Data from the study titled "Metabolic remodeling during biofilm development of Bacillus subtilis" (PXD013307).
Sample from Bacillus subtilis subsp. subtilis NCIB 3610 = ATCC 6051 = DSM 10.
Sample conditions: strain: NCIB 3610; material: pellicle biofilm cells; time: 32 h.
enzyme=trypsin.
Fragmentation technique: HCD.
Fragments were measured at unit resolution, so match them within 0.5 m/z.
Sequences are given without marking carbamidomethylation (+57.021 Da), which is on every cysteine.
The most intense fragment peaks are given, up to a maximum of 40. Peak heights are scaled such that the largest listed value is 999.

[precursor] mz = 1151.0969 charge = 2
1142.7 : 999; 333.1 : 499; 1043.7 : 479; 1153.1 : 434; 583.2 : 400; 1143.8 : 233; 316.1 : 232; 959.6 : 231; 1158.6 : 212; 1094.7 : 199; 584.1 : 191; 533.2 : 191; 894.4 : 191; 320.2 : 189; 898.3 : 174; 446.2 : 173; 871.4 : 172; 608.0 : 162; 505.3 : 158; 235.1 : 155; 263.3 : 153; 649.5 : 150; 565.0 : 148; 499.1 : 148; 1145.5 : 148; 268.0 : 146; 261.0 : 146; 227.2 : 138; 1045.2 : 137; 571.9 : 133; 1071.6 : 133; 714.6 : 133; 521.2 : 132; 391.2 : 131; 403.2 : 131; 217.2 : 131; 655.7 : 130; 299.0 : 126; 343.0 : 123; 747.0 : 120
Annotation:
333.1: y(2) +WK
446.2: y(3) +I
533.2: y(4) +S
871.4: y(7) +PQL
1071.6: y(9) +IS
1158.6: y(10) +S
316.1: y(2)-NH3
583.2: b(6)-H2O
584.1: b(6)-H2O+i
First choice: DTPTSVEYLHSISPQLSIWK [90%]
Formula: C105H161N25O33 | Theoretical neutral mass: 2300.1689 Da | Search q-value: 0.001 | Species: Bacillus subtilis | Neutral mass: 2300.179 Da | Residues whose order the peaks leave open: D1-H10, I12-S13, P14-L16, W19-K20